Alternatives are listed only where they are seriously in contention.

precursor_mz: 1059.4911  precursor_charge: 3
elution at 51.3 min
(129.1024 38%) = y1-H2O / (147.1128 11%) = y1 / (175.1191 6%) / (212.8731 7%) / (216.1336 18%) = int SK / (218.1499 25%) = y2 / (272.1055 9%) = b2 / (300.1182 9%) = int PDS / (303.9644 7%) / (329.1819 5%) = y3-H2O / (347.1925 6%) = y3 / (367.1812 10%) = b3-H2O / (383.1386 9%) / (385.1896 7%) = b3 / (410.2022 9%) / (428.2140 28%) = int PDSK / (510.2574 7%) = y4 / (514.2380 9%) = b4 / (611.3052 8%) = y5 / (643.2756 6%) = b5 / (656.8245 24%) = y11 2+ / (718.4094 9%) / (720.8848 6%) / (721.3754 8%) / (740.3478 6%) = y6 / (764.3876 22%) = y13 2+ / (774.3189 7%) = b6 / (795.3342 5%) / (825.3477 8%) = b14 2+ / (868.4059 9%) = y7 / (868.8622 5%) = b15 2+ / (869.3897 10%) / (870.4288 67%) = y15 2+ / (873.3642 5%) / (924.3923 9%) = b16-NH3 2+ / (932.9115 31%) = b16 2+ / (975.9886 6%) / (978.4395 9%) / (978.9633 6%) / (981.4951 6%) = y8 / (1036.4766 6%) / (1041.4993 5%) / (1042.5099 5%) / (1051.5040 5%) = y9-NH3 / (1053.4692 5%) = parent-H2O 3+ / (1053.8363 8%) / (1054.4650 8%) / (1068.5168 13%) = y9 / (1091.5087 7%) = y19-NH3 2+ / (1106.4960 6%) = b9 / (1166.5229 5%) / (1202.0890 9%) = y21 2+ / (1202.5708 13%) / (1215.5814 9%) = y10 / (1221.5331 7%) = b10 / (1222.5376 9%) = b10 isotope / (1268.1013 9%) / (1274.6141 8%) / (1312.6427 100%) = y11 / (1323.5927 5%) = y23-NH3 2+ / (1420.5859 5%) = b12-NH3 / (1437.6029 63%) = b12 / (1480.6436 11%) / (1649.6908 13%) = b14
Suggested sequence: C[Pyro-carbamidomethyl]KLEEMGFKDTDPDSKPFSLQETYEAK
Match confidence: 0.75
Observed mass: 3175.451 Da

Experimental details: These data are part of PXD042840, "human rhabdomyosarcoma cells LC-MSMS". Taxon: Homo sapiens. Experimental condition: strain: RD cell line; EV-A71 strain H; material: cells; medium: DMEM with 2% FBS; treatment: EV-A71 infection + vehicle (PBS); dose: MOI 0.01; time: 24 h. The digesting enzyme was trypsin. The instrument in this experiment was Q Exactive HF; ions were fragmented by HCD.